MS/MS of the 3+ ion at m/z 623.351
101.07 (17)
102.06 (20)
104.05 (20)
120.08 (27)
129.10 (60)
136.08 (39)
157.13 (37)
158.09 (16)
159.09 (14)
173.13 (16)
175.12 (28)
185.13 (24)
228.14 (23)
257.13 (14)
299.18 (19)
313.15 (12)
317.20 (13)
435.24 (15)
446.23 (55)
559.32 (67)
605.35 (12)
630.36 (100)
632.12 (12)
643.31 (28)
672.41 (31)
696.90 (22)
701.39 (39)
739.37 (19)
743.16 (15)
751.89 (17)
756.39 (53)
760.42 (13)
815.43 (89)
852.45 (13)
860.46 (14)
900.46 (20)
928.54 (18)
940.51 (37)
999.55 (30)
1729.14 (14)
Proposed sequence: IADQTNLLALNAAIEAAR
Confidence: near certain, 99%
Chemical formula: C80H138N24O27
Backbone bonds with an ion: 12 of 17
Neutral mass: 1867.031 Da
Identified fragments: 175.12 -> y1; 317.20 -> y3; 446.23 -> y4; 559.32 -> y5; 630.36 -> y6; 701.39 -> y7; 815.43 -> y8; 928.54 -> y9; 999.55 -> y10; 185.13 -> b2; 643.31 -> b6; 756.39 -> b7; 940.51 -> b9; 158.09 -> y1-NH3; 739.37 -> b7-NH3; 852.45 -> b8-NH3; 157.13 -> a2; 228.14 -> NL internal; 257.13 -> NAA internal; 101.07 -> immonium Q; 102.06 -> immonium E

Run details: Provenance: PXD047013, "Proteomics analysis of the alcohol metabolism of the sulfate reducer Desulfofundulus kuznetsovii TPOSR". Source species: Desulfofundulus sp. TPOSR. Experimental condition: strain: TPOSR (DSM 110707); genome: GCF_011393055.1; material: cells; treatment: lactate (20 mM) as electron donor; time: mid-exponential phase. The protein sample was treated with trypsin for digestion. Instrument and fragmentation method: Orbitrap Exploris 480, HCD.